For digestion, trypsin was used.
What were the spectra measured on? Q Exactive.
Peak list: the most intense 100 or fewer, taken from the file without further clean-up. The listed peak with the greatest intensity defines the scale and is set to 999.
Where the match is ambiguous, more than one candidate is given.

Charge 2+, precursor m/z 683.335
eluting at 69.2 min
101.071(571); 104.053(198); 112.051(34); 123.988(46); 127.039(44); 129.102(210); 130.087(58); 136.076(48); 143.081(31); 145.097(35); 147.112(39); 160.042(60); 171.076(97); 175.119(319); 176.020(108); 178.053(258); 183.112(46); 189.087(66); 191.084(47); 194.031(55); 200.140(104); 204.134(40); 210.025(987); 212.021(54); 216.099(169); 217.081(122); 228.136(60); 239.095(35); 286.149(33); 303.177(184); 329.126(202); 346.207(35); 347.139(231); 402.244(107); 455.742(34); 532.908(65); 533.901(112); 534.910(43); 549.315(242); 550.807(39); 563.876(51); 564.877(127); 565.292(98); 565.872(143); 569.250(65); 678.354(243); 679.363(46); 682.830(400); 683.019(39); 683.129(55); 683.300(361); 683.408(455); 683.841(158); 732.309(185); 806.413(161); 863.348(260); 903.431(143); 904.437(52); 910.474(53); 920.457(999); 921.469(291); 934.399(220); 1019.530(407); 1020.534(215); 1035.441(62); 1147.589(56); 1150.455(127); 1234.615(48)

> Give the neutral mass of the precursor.
Evaluating 2 × (m/z − 1.00728) gives 1364.655 Da.

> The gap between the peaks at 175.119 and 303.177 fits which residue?
The step is 128.058; glutamine (Q) has residue mass 128.059 and matches it.

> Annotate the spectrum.
y1 +R 175.119
y2 +Q 303.177
y3 +V 402.244
y4 +F 549.315
y5 +E 678.354
y6 +Q 806.413
y7 +N 920.457
y8 +V 1019.530
y9 +Q 1147.589
y10 +S 1234.615
b3 +MSQ 347.139
y2-NH3 286.149
y7-NH3 903.431
y9-H2O^2+ 565.292
b3-H2O 329.126
a2 191.084
QV-CO internal 200.140
SQ internal 216.099
QV internal 228.136
immonium Q 101.071
immonium M 104.053
y5 iso1 679.363
y7-NH3 iso1 904.437
y7 iso1 921.469
y8 iso1 1020.534

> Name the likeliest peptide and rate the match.
MSQVNQEFVQR
ID confidence: 99%

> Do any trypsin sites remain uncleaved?
The peptide contains none.

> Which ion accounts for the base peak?
Assignment for m/z 920.457: y7, i.e. the last 7 residues (NQEFVQR), charge 1+.